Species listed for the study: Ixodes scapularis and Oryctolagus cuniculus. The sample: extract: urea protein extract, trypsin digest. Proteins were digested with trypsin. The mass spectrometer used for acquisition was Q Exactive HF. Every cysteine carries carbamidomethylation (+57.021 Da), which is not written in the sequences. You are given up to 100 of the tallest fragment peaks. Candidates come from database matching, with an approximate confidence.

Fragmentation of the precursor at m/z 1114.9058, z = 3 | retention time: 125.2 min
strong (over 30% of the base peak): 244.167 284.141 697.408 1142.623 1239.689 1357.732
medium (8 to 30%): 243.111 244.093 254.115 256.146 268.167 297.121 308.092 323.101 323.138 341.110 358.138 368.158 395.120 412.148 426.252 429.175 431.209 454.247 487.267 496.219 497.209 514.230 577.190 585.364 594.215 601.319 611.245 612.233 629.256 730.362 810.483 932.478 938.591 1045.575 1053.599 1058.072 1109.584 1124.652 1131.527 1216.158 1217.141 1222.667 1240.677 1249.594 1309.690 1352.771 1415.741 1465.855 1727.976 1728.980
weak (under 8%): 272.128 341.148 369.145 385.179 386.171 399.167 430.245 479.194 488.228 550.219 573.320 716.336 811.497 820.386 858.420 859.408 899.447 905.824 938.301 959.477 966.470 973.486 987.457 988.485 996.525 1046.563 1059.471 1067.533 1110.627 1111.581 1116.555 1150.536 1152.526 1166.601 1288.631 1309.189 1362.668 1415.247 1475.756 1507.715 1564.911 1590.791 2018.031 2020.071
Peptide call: EAANQDPWFGIEQEYVLLDADKIPLGWPK
Est. probability: 99%
Formula: C156H228N36O46
Calculated mass: 3341.6608 Da
Error: +10.4 ppm
Share of listed intensity explained: 67%
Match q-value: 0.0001
Neutral mass: 3341.696 Da
Marked peaks: 244.167 is y2 | 430.245 is y3 | 487.267 is y4 | 697.408 is y6 | 810.483 is y7 | 938.591 is y8 | 1053.599 is y9 | 1124.652 is y10 | 1239.689 is y11 | 1352.771 is y12 | 1465.855 is y13 | 1564.911 is y14 | 1727.976 is y15 | 1142.623 is y20++ | 1216.158 is y21++ | 1309.189 is y22++ | 1357.732 is y23++ | 1415.247 is y24++ | 272.128 is b3 | 386.171 is b4 | 514.230 is b5 | 629.256 is b6 | 1059.471 is b9 | 1222.667 is y11-NH3 | 254.115 is b3-H2O | 368.158 is b4-H2O | 369.145 is b4-NH3 | 496.219 is b5-H2O | 497.209 is b5-NH3 | 611.245 is b6-H2O | 612.233 is b6-NH3 | 243.111 is int. NQ | 244.093 is int. QD | 256.146 is int. PW-CO | 268.167 is int. PLG | 284.141 is int. PW | 341.148 is int. QDP | 358.138 is int. NQD | 399.167 is int. DPW | 429.175 is int. ANQD | 431.209 is int. PWF | 454.247 is int. PLGW | 550.219 is int. EQEY | 601.319 is int. PWFGI | 730.362 is int. PWFGIE | 1309.690 is y22++ isotope | 1415.741 is y24++ isotope | 1728.980 is y15 isotope